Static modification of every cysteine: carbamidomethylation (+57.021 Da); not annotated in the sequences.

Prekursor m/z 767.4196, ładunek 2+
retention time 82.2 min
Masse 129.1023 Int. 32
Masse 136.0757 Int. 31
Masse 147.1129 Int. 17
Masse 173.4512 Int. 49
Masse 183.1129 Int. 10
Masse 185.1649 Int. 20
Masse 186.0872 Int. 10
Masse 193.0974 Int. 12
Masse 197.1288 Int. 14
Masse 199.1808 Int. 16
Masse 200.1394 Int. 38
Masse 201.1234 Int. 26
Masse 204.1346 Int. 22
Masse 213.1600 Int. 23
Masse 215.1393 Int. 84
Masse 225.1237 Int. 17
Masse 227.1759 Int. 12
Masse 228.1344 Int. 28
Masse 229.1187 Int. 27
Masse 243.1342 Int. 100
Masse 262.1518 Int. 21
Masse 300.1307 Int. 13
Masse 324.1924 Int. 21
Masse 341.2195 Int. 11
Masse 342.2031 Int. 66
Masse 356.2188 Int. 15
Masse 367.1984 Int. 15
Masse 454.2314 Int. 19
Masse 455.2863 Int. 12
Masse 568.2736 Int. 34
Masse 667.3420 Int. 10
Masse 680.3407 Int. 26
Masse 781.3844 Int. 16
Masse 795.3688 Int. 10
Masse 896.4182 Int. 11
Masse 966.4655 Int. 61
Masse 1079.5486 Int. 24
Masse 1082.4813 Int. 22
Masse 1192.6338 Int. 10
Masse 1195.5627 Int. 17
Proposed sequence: EIVLLGQNVNSYGK - near certain
Molecular formula: C68H112N18O22
Calculated monoisotopic mass: 1532.8199 Da
Error: +3.1 ppm
Source protein: tRNA-2-methylthio-N(6)-dimethylallyladenosine synthase (miaB, Q8RG43)
Location: 192-205
Peak assignments:
| m/z | ion |
|---|---|
| 147.11 | y1 |
| 204.13 | y2 |
| 367.20 | y3 |
| 454.23 | y4 |
| 568.27 | y5 |
| 667.34 | y6 |
| 781.38 | y7 |
| 966.47 | y9 |
| 1079.55 | y10 |
| 1192.63 | y11 |
| 243.13 | b2 |
| 342.20 | b3 |
| 455.29 | b4 |
| 129.10 | y1-H2O |
| 225.12 | b2-H2O |
| 324.19 | b3-H2O |
| 215.14 | a2 |
| 185.16 | IV-CO internal |
| 186.09 | GQ internal |
| 199.18 | LL-CO internal |
| 213.16 | IV internal |
| 227.18 | LL internal |
| 300.13 | GQN internal |
| 136.08 | immonium Y |

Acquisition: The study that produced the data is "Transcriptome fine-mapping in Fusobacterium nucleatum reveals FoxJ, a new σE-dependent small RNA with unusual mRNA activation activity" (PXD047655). This one is from Fusobacterium nucleatum subsp. nucleatum ATCC 23726. The study maps transcript 5' and 3' ends in Fusobacterium nucleatum and characterises FoxJ, a sigma E-dependent small RNA. Proteomics compared cells overexpressing FoxJ from a plasmid with empty-plasmid controls, by analysis of an excised SDS gel band and by label-free total proteome analysis. Recorded for this sample: strain: ATCC 23726; material: cells; genome: NZ_CP028109.1. Protein digestion was performed with trypsin. Setup: Orbitrap Fusion, HCD.